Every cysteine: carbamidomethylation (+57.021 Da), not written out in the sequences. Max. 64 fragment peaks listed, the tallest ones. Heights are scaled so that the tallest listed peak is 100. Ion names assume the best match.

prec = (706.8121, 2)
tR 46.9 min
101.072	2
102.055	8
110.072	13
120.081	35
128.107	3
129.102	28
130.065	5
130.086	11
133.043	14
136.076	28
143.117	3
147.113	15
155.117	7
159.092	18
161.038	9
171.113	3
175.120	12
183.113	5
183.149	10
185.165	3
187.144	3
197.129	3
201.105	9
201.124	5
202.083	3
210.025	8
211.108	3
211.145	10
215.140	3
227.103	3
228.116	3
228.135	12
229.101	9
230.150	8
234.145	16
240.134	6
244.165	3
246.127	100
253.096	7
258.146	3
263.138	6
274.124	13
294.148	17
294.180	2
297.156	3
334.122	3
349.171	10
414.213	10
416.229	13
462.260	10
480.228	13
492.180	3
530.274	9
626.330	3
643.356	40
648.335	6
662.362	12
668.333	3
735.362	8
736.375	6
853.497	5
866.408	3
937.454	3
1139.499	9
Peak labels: {"y1+": 147.113, "y2+": 234.145, "y3+": 349.171, "y4+": 462.260, "y5+": 648.335, "y6+": 735.362, "y7+": 866.408, "y8+": 937.454, "y10+": 1139.499, "b2+": 274.124, "y1-H2O+": 129.102, "y1-NH3+": 130.086, "a1+": 133.043, "a2+": 246.127, "imm(W)": 159.092}
Top hit: CISDAMSWLN(+0.98)SK - firm
Mass error: -1.1 ppm; Cleavages seen: 9 of 11; Neutral mass: 1411.610 Da; Order not fixed by the main ion series: C1-I2, S3-D4

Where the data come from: Organism: Homo sapiens. The digesting enzyme was trypsin. Fragmentation mode: HCD.